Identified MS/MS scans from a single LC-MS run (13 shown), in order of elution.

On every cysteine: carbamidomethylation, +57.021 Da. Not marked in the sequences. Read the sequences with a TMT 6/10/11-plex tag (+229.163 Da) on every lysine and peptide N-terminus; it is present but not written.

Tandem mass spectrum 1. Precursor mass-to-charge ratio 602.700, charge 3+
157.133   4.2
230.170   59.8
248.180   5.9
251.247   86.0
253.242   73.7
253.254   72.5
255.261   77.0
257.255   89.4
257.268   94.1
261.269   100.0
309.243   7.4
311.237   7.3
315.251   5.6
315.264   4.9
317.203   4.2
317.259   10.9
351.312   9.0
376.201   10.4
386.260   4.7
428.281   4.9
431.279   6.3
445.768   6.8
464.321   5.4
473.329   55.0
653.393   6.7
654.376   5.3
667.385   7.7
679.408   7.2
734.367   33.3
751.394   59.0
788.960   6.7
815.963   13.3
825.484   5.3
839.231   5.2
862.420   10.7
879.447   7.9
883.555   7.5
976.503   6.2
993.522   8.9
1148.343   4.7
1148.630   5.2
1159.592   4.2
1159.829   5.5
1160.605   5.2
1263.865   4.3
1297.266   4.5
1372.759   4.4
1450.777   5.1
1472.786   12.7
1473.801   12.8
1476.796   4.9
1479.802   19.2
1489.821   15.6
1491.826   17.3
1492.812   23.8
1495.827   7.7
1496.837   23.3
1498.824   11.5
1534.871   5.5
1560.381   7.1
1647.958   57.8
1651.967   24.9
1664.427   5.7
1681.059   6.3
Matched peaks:
473.329,y2 +PK
464.321,y4²⁺ +PK
317.203,b1 +S
751.394,b4 +RYD
376.201,b4²⁺
879.447,b5 +Q
976.503,b6 +P
667.385,b7²⁺ +K
734.367,b4-NH3
862.420,b5-NH3
230.170,intact tag
Top candidate: SRYDQPKPK
Conf.: 0.99
Lower-ranked matches: n/a
Intensity explained: 20%
Order not shown by the fragments: R2-D4, P8-K9

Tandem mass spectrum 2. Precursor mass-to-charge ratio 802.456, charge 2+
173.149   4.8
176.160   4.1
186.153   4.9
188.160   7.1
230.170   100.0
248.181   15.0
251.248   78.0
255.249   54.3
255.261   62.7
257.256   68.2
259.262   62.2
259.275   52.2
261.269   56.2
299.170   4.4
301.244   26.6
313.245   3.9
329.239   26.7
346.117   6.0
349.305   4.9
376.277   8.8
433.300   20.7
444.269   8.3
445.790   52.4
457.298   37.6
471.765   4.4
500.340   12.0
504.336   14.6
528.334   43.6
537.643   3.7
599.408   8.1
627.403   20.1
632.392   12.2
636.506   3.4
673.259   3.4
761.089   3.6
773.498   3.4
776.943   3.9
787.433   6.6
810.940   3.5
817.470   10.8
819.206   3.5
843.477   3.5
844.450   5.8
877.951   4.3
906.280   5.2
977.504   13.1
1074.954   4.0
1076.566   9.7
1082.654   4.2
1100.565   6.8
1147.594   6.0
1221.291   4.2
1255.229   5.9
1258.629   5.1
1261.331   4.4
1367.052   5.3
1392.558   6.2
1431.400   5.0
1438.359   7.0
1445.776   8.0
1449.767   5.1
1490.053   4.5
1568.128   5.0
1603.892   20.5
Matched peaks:
376.277,y1 +K
433.300,y2 +G
504.336,y3 +A
632.392,y4 +Q
817.470,y6 +GQ
977.504,y7 +C
1076.566,y8 +V
1147.594,y9 +A
329.239,b1 +V
457.298,b2 +Q
528.334,b3 +A
627.403,b4 +V
787.433,b5 +C
844.450,b6 +G
1100.565,b8 +QQ
1258.629,y10-NH3
301.244,a1
500.340,a3
599.408,a4
1603.892,parent
299.170,int(QAV)
346.117,int(CGQ)
230.170,intact tag
Top candidate: VQAVCGQQAGK
Conf.: 0.99
Lower-ranked matches: n/a
Intensity explained: 39%
Order not shown by the fragments: none

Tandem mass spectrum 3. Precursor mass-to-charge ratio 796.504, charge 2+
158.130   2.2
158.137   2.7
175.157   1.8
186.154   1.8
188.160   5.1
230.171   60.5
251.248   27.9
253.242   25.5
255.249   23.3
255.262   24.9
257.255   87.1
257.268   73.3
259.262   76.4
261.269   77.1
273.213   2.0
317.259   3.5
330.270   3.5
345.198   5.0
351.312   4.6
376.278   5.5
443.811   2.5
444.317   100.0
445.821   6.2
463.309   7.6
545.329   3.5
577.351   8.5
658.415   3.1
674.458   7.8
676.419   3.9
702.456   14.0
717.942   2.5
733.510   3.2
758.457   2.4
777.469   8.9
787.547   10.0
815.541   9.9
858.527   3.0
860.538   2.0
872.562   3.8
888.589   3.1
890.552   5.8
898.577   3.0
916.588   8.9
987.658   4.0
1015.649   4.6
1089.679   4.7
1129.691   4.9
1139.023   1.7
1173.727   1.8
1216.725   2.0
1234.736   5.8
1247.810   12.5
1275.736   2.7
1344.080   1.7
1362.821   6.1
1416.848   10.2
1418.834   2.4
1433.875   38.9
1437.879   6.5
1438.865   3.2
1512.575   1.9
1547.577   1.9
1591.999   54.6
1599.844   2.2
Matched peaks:
376.278,y1 +K
463.309,y2 +S
577.351,y3 +N
676.419,y4 +V
777.469,y5 +T
890.552,y6 +I
1247.810,y7 +K
345.198,b1 +D
702.456,b2 +K
815.541,b3 +I
916.588,b4 +T
1015.649,b5 +V
1129.691,b6 +N
1216.725,b7 +S
658.415,y4-H2O
898.577,b4-H2O
674.458,a2
787.547,a3
888.589,a4
987.658,a5
1591.999,parent
230.171,intact tag
Top candidate: DKITVNSK
Conf.: 0.90
Lower-ranked matches: n/a
Intensity explained: 27%
Order not shown by the fragments: none

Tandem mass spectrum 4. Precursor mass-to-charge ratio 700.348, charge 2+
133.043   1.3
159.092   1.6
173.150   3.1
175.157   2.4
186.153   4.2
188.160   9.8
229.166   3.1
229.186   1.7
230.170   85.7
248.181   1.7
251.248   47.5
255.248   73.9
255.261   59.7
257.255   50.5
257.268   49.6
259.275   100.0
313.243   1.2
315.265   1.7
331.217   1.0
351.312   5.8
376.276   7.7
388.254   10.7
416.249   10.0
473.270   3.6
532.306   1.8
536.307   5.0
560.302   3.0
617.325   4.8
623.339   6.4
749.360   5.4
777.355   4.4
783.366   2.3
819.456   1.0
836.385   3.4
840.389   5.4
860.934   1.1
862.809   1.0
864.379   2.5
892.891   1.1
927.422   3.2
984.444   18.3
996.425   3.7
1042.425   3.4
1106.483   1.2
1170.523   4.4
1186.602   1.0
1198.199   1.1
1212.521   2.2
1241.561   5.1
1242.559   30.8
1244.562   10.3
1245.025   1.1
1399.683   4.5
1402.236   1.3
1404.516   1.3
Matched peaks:
376.276,y1 +K
536.307,y2 +C
623.339,y3 +S
783.366,y4 +C
840.389,y5 +G
927.422,y6 +S
984.444,y7 +G
416.249,b1 +W
473.270,b2 +G
560.302,b3 +S
617.325,b4 +G
777.355,b5 +C
864.379,b6 +S
388.254,a1
532.306,a3
749.360,a5
1399.683,parent
133.043,C(cam) immonium
159.092,W immonium
230.170,intact tag
Top candidate: WGSGCSCK
Conf.: 0.90
Lower-ranked matches: n/a
Intensity explained: 28%
Order not shown by the fragments: none

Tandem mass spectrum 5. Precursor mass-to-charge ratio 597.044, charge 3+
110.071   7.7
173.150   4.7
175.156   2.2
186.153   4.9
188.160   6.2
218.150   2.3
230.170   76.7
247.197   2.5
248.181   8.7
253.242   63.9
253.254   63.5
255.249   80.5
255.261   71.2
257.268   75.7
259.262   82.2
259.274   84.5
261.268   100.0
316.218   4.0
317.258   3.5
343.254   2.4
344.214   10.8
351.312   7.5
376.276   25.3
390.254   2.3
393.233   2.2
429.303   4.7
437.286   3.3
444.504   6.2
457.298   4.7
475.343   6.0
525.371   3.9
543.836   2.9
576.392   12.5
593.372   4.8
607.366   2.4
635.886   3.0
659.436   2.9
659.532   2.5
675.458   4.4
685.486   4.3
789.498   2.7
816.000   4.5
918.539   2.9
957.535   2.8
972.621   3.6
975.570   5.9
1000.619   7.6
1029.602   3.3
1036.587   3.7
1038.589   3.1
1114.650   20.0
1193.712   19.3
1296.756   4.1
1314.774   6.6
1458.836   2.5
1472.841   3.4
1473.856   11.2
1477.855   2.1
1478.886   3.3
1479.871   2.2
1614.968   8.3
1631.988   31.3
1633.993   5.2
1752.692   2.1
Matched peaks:
376.276,y1 +K
475.343,y2 +V
576.392,y3 +T
675.458,y4 +V
789.498,y5 +N
918.539,y6 +E
975.570,y7 +G
344.214,b1 +N
457.298,b2 +L
1000.619,b5 +KGE
1114.650,b6 +N
607.366,b7²⁺ +V
1314.774,b8 +T
1296.756,b8-H2O
316.218,a1
429.303,a2
972.621,a5
230.170,intact tag
Top candidate: NLKGENVTVK
Conf.: 0.90
Lower-ranked matches: n/a
Intensity explained: 20%
Order not shown by the fragments: none

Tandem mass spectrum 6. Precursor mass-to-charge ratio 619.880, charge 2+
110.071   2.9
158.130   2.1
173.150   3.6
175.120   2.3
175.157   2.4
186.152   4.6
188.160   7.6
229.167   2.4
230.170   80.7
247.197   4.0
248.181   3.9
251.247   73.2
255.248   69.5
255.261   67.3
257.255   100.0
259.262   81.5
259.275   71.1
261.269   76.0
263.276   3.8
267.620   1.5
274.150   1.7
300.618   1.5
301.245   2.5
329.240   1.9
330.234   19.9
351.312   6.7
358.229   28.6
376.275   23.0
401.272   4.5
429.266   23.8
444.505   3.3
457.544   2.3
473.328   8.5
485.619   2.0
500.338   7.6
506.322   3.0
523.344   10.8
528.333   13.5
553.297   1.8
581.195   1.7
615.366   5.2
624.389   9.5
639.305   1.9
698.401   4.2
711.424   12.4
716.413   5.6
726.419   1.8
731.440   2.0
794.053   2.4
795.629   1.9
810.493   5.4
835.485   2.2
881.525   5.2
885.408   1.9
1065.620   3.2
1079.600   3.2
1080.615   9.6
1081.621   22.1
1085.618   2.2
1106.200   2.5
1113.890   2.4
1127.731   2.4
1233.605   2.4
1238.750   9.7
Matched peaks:
376.275,y1 +K
523.344,y2 +F
624.389,y3 +T
711.424,y4 +S
810.493,y5 +V
881.525,y6 +A
358.229,b1 +Q
429.266,b2 +A
528.333,b3 +V
615.366,b4 +S
716.413,b5 +T
506.322,y2-NH3
698.401,b5-H2O
330.234,a1
401.272,a2
500.338,a3
1238.750,parent
230.170,intact tag
Top candidate: QAVSTFK
Conf.: 0.99
Lower-ranked matches: n/a
Intensity explained: 29%
Order not shown by the fragments: none

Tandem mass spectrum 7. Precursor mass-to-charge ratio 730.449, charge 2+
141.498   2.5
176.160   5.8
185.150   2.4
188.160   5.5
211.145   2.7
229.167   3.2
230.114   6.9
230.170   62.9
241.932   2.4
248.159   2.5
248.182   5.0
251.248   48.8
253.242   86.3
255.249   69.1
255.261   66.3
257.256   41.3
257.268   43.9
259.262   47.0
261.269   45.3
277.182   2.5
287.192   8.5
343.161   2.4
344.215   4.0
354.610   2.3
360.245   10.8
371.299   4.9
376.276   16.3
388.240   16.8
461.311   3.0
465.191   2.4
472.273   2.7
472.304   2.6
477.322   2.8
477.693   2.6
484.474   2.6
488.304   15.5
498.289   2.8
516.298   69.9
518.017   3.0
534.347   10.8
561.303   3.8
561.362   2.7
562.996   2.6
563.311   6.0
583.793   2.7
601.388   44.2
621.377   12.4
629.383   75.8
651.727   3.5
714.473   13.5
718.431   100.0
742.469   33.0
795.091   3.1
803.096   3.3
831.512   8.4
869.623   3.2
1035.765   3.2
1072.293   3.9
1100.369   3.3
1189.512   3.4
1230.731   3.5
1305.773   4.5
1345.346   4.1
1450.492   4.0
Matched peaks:
376.276,y1 +K
477.322,y2 +T
534.347,y3 +G
621.377,y4 +S
718.431,y5 +P
831.512,y6 +I
287.192,b1 +G
388.240,b2 +T
516.298,b3 +Q
629.383,b4 +L
742.469,b5 +I
498.289,b3-H2O
360.245,a2
488.304,a3
601.388,a4
714.473,a5
343.161,int(PSGT)
230.170,intact tag
Top candidate: GTQLIPSGTK
Conf.: 0.99
Lower-ranked matches: n/a
Intensity explained: 47%
Order not shown by the fragments: none

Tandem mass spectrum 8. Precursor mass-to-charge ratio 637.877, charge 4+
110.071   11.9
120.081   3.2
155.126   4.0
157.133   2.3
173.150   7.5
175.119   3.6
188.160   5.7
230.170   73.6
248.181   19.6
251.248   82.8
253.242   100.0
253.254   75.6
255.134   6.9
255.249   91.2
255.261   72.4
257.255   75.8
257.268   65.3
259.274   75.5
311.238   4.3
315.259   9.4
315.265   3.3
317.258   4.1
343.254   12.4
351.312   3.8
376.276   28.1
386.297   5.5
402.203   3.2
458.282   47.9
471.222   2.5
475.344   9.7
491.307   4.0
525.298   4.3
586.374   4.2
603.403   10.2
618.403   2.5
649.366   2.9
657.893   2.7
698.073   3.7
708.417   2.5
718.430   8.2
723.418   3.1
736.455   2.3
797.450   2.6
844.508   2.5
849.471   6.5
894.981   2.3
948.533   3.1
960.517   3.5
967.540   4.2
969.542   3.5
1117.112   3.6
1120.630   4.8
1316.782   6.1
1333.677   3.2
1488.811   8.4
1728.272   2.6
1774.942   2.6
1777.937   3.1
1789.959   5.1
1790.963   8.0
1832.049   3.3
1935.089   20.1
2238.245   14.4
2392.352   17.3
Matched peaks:
376.276,y1 +K
475.344,y2 +V
603.403,y3 +Q
718.430,y4 +D
849.471,y5 +M
948.533,y6 +V
343.254,b1 +L
458.282,b2 +D
736.455,b7²⁺
491.307,b7³⁺
649.366,b11³⁺
586.374,y3-NH3
315.259,a1
230.170,intact tag
Top candidate: LDPSKKDEVMDQVK
Conf.: 0.90
Lower-ranked matches: n/a
Intensity explained: 20%
Order not shown by the fragments: P3-D7

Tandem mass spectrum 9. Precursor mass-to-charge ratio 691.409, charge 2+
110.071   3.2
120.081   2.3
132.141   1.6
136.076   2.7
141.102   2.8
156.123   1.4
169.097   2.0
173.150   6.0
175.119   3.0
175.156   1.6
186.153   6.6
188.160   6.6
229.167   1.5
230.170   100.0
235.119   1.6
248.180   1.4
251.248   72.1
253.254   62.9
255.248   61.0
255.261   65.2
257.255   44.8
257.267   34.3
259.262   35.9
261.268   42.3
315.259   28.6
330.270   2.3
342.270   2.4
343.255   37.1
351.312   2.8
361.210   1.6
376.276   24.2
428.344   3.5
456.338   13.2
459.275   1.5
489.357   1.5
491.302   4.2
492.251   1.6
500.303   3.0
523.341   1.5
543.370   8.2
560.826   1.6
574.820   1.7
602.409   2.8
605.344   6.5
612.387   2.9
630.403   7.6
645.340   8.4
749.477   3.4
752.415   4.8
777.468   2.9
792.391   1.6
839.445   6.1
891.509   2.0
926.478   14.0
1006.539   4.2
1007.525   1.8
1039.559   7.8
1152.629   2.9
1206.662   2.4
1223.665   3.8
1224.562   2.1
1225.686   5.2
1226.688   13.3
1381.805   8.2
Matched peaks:
376.276,y1 +K
491.302,y2 +D
605.344,y3 +N
752.415,y4 +F
839.445,y5 +S
926.478,y6 +S
1039.559,y7 +I
343.255,b1 +L
456.338,b2 +I
543.370,b3 +S
630.403,b4 +S
777.468,b5 +F
891.509,b6 +N
1006.539,b7 +D
612.387,b4-H2O
315.259,a1
428.344,a2
602.409,a4
749.477,a5
1381.805,parent
120.081,F immonium
230.170,intact tag
Top candidate: LISSFNDK
Conf.: 0.99
Lower-ranked matches: n/a
Intensity explained: 36%
Order not shown by the fragments: none

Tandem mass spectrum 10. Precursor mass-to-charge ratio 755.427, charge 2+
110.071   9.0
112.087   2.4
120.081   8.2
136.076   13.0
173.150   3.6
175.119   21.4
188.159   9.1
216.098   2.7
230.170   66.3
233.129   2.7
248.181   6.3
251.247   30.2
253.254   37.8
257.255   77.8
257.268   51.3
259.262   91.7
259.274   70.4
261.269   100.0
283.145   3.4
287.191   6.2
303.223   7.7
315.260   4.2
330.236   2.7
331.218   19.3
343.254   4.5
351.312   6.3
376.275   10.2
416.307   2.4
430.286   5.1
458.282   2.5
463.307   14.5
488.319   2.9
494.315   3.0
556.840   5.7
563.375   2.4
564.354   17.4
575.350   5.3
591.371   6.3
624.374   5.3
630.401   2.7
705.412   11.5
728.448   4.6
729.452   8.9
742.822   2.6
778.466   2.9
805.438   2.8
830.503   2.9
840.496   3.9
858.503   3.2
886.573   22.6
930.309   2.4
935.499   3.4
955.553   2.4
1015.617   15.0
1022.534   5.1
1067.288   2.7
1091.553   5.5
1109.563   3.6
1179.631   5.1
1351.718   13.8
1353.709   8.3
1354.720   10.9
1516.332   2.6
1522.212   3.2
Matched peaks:
175.119,y1 +R
488.319,y4 +SIL
575.350,y5 +S
805.438,y7 +TE
1179.631,y10 +LFN
331.218,b1 +T
591.371,b3 +LF
705.412,b4 +N
935.499,b6 +TE
1022.534,b7 +S
1109.563,b8 +S
1091.553,b8-H2O
303.223,a1
416.307,a2
563.375,a3
112.087,R-NH3 immonium
120.081,F immonium
230.170,intact tag
Top candidate: TLFNTESSILR
Conf.: 0.90
Lower-ranked matches: n/a
Intensity explained: 20%
Order not shown by the fragments: L2-F3, T5-E6

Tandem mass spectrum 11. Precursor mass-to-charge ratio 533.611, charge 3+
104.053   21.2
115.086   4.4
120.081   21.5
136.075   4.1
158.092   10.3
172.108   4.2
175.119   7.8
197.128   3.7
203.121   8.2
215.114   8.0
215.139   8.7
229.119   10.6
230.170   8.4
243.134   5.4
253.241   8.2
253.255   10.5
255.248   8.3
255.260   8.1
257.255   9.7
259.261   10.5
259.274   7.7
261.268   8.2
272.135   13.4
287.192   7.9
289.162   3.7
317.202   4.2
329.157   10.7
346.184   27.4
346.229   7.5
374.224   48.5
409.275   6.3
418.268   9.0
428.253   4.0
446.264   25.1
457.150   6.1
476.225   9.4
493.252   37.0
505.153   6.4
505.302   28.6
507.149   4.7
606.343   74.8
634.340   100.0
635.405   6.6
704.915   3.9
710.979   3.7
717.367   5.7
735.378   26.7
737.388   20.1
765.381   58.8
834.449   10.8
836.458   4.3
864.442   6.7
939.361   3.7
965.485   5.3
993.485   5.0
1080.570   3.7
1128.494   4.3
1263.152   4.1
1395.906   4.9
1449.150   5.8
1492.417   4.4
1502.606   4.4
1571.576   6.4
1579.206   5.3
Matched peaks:
175.119,y1 +R
289.162,y3 +GG
346.184,y4 +G
493.252,y5 +F
735.378,y7 +EI
834.449,y8 +V
965.485,y9 +M
287.192,b1 +G
374.224,b2 +S
634.340,b4 +PY
765.381,b5 +M
864.442,b6 +V
993.485,b7 +E
158.092,y1-NH3
215.114,y2-NH3
272.135,y3-NH3
329.157,y4-NH3
476.225,y5-NH3
717.367,y7-H2O
346.229,a2
606.343,a4
737.388,a5
836.458,a6
215.139,int(EI-CO)
229.119,int(VE)
243.134,int(EI)
104.053,M immonium
120.081,F immonium
136.075,Y immonium
230.170,intact tag
Top candidate: GSPYMVEIFGGGR
Conf.: 0.99
Lower-ranked matches: n/a
Intensity explained: 70%
Order not shown by the fragments: P3-Y4

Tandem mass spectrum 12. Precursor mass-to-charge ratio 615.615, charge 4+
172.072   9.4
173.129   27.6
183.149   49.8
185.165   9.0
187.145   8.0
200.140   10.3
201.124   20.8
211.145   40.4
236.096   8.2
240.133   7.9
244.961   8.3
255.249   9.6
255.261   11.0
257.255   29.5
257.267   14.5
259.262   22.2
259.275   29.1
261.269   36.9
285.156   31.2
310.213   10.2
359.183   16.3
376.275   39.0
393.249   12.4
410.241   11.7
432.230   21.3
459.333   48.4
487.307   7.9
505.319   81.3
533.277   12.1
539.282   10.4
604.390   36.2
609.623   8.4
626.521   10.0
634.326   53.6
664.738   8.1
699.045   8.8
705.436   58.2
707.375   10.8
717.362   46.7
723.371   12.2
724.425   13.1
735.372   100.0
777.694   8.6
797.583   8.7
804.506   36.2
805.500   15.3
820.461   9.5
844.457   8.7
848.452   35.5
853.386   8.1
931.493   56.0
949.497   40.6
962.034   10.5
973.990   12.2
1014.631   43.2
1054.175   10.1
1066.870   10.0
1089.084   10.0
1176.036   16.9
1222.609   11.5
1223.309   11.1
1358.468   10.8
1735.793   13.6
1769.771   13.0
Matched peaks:
376.275,y1 +K
505.319,y2 +E
604.390,y3 +V
705.436,y4 +T
804.506,y5 +V
1014.631,y7 +PI
432.230,b2 +SD
533.277,b3 +T
634.326,b4 +T
735.372,b5 +T
848.452,b6 +L
949.497,b7 +T
487.307,y2-H2O
717.362,b5-H2O
931.493,b7-H2O
707.375,a5
820.461,a6
172.072,int(GN)
173.129,int(TV-CO)
183.149,int(IP-CO)
201.124,int(TV)
211.145,int(IP)
285.156,int(IGN)
310.213,int(PIV)
Top candidate: SDTTTLTVIGNIPIVTVEK
Conf.: 0.99
Lower-ranked matches: n/a
Intensity explained: 62%
Order not shown by the fragments: S1-D2, V8-I12, P13-I14

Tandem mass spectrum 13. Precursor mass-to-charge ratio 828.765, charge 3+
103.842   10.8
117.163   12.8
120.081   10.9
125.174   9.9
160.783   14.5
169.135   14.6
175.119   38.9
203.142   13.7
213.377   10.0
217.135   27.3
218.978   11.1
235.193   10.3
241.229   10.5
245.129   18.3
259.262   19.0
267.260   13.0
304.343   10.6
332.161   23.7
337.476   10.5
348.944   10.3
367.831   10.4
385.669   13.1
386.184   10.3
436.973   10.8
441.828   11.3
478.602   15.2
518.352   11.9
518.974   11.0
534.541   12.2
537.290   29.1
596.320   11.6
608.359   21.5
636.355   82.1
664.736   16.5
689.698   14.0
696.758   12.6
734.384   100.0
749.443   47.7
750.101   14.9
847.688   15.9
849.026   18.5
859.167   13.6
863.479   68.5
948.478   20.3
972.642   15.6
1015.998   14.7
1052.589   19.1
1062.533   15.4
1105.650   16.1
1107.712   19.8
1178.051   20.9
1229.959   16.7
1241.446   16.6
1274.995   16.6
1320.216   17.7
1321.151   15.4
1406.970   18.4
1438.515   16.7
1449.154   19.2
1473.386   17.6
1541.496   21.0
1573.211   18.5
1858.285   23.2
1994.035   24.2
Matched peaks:
175.119,y1 +R
734.384,y6
948.478,y8 +VD
1062.533,y9 +N
537.290,b3 +GYS
636.355,b4 +V
749.443,b5 +I
863.479,b6 +N
608.359,a4
332.161,int(PYA)
120.081,F immonium
Top candidate: GYSVINPFLMANVDPYAIDR
Conf.: 0.90
Lower-ranked matches: n/a
Intensity explained: 36%
Order not shown by the fragments: G1-S3, P7-A11, V13-D14, P15-D19

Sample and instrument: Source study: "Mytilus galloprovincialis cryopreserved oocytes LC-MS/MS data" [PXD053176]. Origin (species): Mytilus galloprovincialis. Conditions of this sample: material: oocytes; multiplexed conditions: seawater control, DMSO 1.5 M, ethylene glycol 1.5 M, each cryoprotectant with flash freezing or monitored slow freezing; fraction: 6. The protease here was trypsin. Data were collected on LTQ Orbitrap Elite.